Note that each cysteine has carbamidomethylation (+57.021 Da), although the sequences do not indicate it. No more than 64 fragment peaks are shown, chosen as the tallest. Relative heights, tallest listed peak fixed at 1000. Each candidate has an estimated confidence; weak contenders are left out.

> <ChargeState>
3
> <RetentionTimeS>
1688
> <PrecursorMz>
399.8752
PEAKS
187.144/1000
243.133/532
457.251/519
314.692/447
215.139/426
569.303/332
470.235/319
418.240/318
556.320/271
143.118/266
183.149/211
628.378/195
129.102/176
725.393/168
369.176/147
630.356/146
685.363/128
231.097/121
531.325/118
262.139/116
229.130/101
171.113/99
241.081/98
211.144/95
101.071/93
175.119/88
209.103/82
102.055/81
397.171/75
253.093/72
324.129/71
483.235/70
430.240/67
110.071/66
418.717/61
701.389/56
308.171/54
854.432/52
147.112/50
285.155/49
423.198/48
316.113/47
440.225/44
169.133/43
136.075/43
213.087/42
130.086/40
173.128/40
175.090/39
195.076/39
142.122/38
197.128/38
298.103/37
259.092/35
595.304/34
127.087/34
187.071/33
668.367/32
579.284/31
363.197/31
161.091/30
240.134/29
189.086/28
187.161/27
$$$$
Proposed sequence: TLEEGVVAHDK, 0.99
Mods: none
Formula: C51H84N14O19
Matched intensity: 40%
Neutral mass: 1196.604 Da
Fragment assignments:
m/z 102.055: immonium E
m/z 110.071: immonium H
m/z 129.102: y1-18
m/z 130.086: y1-17
m/z 147.112: y1
m/z 187.144: a2
m/z 197.128: b2-18
m/z 215.139: b2
m/z 262.139: y2
m/z 285.155: y5(2+)
m/z 298.103: EEG-18 internal
m/z 308.171: VAH internal
m/z 316.113: EEG internal
m/z 324.129: AHD internal
m/z 363.197: y7(2+)
m/z 418.717: y8-18(2+)
m/z 423.198: VAHD internal
m/z 470.235: y4
m/z 483.235: y9-18(2+)
m/z 569.303: y5
m/z 668.367: y6
m/z 725.393: y7
m/z 854.432: y8

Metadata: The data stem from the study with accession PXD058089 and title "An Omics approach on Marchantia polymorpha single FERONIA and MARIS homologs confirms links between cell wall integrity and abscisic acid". Sample from Marchantia polymorpha. Conditions of this sample: run type: fraction series; material: thallus with rhizoids; pooled conditions: Tak-1, Tak-2, Mpfer-1, Mpmri-1; extract: strong cation exchange fractionation; fraction: SCX fraction 6. The peptides come from proteins digested with trypsin. Which instrument and fragmentation? Q Exactive Plus and HCD.